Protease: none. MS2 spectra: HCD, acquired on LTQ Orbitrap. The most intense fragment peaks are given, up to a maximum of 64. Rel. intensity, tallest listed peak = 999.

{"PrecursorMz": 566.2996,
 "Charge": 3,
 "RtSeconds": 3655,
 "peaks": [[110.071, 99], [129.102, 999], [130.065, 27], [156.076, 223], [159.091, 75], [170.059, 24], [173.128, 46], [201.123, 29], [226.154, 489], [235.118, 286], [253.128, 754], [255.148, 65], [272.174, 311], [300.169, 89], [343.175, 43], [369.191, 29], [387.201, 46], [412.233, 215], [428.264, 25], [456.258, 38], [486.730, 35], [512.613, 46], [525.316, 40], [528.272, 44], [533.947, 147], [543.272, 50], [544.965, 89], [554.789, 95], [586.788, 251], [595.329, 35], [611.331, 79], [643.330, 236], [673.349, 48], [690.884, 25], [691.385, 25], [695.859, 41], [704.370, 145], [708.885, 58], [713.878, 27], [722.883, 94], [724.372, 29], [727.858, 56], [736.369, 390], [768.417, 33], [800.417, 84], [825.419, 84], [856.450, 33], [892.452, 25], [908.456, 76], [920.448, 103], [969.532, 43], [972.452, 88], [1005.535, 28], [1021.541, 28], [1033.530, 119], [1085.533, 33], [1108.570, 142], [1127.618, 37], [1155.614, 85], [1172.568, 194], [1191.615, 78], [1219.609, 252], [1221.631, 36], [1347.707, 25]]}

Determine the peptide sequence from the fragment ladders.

The precursor appears at m/z 566.2996 with charge 3+; its neutral mass is 1695.877 Da.

y series from the C-terminal end, starting value H2O + H+ (19.018):
y1 156.076: +137.058 = H
y2 253.128: +97.052 = P
y ion 595.329: +342.201 = a gap (residues unknown)
y ion 724.372: +129.043 = E
y ion 825.419: +101.047 = T
y ion 972.452: +147.033 = M(+15.99)
y ion 1085.533: +113.081 = L/I
y ion 1172.568: +87.035 = S
Delta mass, final y ion to intact peptide (MH+): 524.32 = a gap (residues unknown)

Beginning at a proton (1.007), read the b ions from the N-terminus:
b2 226.154: +225.147 = a gap that fits K + P (order open)
b3 412.233: +186.079 = W
b4 525.316: +113.083 = L/I

Reading, N- to C-terminus: [225.147]WLSLM[Oxidation]TE[342.201]PH (unresolved stretches are given as masses). Mass does not tell L from I, so L stands for either.

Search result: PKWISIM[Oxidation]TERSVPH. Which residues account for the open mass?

225.147: PK, 225.148 by calculation
342.201: RSV, 342.202 by calculation
Its calculated mass is 1695.877 Da, and the precursor gives 1695.877.

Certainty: 99%
Fragment matches:
110.071  imm. H
156.076  y1
159.091  imm. W
173.128  IS-CO internal
201.123  IS internal
226.154  b2
235.118  y2-H2O
253.128  y2
272.174  WI-CO internal
300.169  WI internal
369.191  WIS-H2O internal
387.201  WIS internal
412.233  b3
428.264  KWI internal
486.730  y8++
525.316  b4
533.947  y13+++
543.272  y9++
544.965  precursor-CH4SO+++
554.789  y10-CH4SO++
586.788  y10++
595.329  y5
611.331  y11-CH4SO++
643.330  y11++
673.349  b11++
704.370  y12-CH4SO++
713.878  b12-H2O++
722.883  b12++
724.372  y6
727.858  y12-NH3++
736.369  y12++
768.417  y13-CH4SO++
800.417  y13++
825.419  y7
908.456  y8-CH4SO
972.452  y8
1021.541  y9-CH4SO
1085.533  y9
1108.570  y10-CH4SO
1172.568  y10